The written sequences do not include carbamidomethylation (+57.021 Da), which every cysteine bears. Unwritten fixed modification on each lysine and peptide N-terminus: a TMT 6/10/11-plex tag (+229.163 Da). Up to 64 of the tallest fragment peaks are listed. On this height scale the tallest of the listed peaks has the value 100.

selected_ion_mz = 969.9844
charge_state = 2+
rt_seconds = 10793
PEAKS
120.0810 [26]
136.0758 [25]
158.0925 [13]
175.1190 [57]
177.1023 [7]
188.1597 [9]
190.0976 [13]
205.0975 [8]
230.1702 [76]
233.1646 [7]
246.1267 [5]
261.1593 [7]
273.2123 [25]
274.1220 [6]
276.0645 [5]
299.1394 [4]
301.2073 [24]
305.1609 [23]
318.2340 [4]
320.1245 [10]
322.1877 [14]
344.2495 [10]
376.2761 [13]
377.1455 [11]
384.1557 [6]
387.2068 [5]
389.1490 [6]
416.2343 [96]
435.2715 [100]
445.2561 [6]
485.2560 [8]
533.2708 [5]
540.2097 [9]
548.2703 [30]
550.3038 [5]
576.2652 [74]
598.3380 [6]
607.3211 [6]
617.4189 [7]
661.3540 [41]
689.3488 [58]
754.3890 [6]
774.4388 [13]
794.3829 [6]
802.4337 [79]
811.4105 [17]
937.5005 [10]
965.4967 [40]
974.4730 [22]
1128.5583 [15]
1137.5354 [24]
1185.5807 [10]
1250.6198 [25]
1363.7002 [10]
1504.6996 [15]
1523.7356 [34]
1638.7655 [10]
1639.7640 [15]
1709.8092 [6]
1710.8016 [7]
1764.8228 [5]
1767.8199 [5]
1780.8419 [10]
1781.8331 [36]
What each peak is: 120.0810 (immonium F), 136.0758 (immonium Y), 158.0925 (y1-NH3), 175.1190 (y1), 177.1023 (int(GF-CO)), 205.0975 (int(GF)), 230.1702 (intact tag), 233.1646 (int(IF-CO)), 246.1267 (int(CI-CO)), 261.1593 (int(IF)), 273.2123 (a1), 274.1220 (int(CI)), 276.0645 (int(DC)), 301.2073 (b1), 305.1609 (y2-NH3), 320.1245 (int(FGD)), 322.1877 (y2), 377.1455 (int(GFGD)), 384.1557 (int(YYG)), 387.2068 (int(CIL)), 389.1490 (int(DCI)), 416.2343 (b2), 435.2715 (y3), 533.2708 (y4-NH3), 548.2703 (a3), 550.3038 (y4), 576.2652 (b3), 607.3211 (y5), 661.3540 (a4), 689.3488 (b4), 754.3890 (y6), 774.4388 (a5), 794.3829 (y7-NH3), 802.4337 (b5), 811.4105 (y7), 937.5005 (a6), 965.4967 (b6), 974.4730 (y8), 1128.5583 (b7), 1137.5354 (y9), 1185.5807 (b8), 1250.6198 (y10), 1363.7002 (y11), 1504.6996 (b11), 1523.7356 (y12), 1638.7655 (y13), 1639.7640 (y13 iso1)
Suggested sequence: ADCILYYGFGDIFR
Assignment confidence: high
Intensity explained: 88%
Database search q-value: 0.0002
Protein match: ATP-dependent DNA helicase Q1 (RECQL, P46063)
Location: 412-425
Taxon: Homo sapiens
Observed mass: 1937.954 Da

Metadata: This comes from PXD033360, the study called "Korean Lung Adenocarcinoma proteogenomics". Organism of origin: Homo sapiens. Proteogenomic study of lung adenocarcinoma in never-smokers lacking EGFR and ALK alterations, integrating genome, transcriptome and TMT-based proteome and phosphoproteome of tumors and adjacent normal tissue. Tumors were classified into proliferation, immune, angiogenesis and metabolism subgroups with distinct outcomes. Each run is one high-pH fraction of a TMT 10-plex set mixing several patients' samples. Conditions of this sample: material: lung tissue; clinical group: never-smoker lung adenocarcinoma without EGFR or ALK alteration; extract: tryptic peptides, high-pH reversed-phase fraction, global proteome; fraction: 17. Cleaved with trypsin. MS/MS on Q Exactive, fragmentation by HCD.